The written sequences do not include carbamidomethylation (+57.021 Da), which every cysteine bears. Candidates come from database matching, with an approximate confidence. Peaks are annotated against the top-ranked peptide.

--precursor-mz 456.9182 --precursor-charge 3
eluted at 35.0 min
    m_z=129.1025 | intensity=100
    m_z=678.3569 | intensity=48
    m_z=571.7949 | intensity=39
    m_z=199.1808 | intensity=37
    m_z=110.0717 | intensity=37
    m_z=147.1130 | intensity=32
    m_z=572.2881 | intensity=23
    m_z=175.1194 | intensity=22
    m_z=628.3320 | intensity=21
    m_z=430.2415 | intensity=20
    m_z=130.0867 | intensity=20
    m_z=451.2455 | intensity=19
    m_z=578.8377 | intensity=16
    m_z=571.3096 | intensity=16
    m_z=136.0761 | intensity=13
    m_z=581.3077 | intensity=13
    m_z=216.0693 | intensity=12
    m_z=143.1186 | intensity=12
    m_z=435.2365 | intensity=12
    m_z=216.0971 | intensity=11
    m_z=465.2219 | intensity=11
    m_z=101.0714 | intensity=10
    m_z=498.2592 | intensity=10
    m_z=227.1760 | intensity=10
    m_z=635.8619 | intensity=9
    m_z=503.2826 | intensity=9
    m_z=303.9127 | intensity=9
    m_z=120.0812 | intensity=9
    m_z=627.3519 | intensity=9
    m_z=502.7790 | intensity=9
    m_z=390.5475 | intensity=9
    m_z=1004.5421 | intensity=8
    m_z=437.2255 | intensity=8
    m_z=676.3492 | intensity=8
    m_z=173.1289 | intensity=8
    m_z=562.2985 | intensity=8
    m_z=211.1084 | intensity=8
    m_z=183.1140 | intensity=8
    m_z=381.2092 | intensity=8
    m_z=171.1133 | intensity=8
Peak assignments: {"147.11": "y1", "503.28": "y4", "502.78": "y8++", "571.31": "y9++", "381.21": "y9+++", "628.33": "y10++", "129.10": "y1-H2O", "130.09": "y1-NH3", "562.30": "y9-H2O++", "211.11": "b2-NH3", "451.25": "p-NH3+++", "101.07": "immonium Q", "110.07": "immonium H", "120.08": "immonium F"}
Rank 1: INHTFRPQVEK
ID confidence: 99%
Bond coverage: 5 of 10; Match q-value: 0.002; Protein match: Biorientation of chromosomes in cell division protein 1-like 1 (Bod1l, E9Q6J5); Residues: 141-151

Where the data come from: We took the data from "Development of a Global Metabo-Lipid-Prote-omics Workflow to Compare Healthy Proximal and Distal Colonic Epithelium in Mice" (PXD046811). Organism of origin: Mus musculus. Sample details: genotype: wild type; health: healthy. Peptides were produced with trypsin as the protease. Run on Q Exactive HF-X, fragmented with HCD.